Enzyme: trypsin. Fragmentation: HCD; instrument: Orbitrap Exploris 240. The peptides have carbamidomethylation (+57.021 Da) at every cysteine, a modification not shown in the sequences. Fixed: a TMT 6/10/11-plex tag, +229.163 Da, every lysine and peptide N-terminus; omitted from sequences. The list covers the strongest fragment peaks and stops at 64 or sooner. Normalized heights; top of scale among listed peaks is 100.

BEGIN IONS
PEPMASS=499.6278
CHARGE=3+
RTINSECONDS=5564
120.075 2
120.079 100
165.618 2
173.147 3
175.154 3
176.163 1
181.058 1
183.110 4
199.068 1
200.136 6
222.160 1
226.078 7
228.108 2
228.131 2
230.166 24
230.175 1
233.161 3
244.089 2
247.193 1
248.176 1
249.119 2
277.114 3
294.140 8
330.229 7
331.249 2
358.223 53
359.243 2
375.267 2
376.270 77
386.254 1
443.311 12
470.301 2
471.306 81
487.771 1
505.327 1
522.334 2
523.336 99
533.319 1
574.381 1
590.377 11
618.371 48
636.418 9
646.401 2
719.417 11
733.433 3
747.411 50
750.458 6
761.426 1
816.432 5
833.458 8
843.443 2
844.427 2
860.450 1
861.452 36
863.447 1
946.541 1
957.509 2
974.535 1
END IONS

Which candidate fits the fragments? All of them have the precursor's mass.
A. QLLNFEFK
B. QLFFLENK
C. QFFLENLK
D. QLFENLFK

QLFENLFK, candidate D. Ion types: b and y; matched: 5 for A, 4 for B, 2 for C and 10 for D.

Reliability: secure
Fragment ions:
* 120.08 = Imm-F
* 200.14 = internal NL-CO
* 226.08 = internal EN-H2O
* 228.13 = internal NL
* 230.17 = intact tag
* 244.09 = internal EN
* 249.12 = internal FE-CO
* 277.11 = internal FE
* 330.23 = a1
* 358.22 = b1
* 359.24 = y1-NH3
* 376.27 = y1
* 443.31 = a2
* 471.31 = b2
* 505.33 = y2-H2O
* 523.34 = y2
* 590.38 = a3
* 618.37 = b3
* 636.42 = y3
* 719.42 = a4
* 733.43 = y4-NH3
* 747.41 = b4
* 750.46 = y4
* 833.46 = a5
* 843.44 = b5-H2O
* 844.43 = b5-NH3
* 861.45 = b5
* 946.54 = a6
* 957.51 = b6-NH3
* 974.54 = b6